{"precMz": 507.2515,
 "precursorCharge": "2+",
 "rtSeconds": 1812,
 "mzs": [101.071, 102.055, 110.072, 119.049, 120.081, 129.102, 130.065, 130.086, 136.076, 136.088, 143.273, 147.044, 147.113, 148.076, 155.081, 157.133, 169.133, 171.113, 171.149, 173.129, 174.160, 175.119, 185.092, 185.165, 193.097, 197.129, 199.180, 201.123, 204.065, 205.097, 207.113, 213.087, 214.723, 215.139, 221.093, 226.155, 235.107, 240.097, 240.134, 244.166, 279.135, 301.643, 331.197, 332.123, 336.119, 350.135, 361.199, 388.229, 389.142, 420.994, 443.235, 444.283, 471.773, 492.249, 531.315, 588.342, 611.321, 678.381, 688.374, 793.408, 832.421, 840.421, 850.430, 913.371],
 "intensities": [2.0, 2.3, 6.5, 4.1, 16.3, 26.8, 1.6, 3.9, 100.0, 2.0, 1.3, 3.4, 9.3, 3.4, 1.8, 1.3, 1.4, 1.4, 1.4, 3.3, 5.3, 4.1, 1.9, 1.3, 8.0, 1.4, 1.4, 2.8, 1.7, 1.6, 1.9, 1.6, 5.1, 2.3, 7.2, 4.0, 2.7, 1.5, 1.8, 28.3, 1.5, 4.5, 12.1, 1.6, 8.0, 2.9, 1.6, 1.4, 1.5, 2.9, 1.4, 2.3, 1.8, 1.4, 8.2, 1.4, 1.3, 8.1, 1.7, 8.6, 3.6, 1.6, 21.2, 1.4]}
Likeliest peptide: YGDFSLSPK
Certainty: 99%
PTMs: none | Calculated mass: 1012.4866 Da | Protein: Microfibril-associated glycoprotein 4 (mfap4.L, A0A8J0U692) | Measured neutral mass: 1012.488 Da | Order taken from the database: none
Fragment assignments: 147.113 [y1], 244.166 [y2], 331.197 [y3], 444.283 [y4], 531.315 [y5], 678.381 [y6], 793.408 [y7], 850.430 [y8], 221.093 [b2], 336.119 [b3], 129.102 [y1-H2O], 130.086 [y1-NH3], 226.155 [y2-H2O], 832.421 [y8-H2O], 193.097 [a2], 173.129 [internal-SL-CO], 185.092 [internal-SP], 201.123 [internal-SL], 207.113 [internal-FS-CO], 235.107 [internal-FS], 332.123 [internal-DFS-H2O], 350.135 [internal-DFS], 120.081 [immonium F], 136.076 [immonium Y]

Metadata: Organism: Xenopus laevis. Stage NF60 calvaria cleaned with collagenase/trypsin and dried, chondroitinase-treated, then extracted sequentially with 4 M guanidine (E1) and 0.5 M EDTA (E2). SP3 cleanup and trypsin digestion, reversed-phase nanoLC on UltiMate 3000 with Q Exactive HF-X, HCD. Recorded for this sample: material: calvaria bone (frontoparietal); time: stage NF60 (metamorphic tadpole). Proteolysis was carried out with trypsin. Note that the data were acquired on Q Exactive HF-X with HCD fragmentation.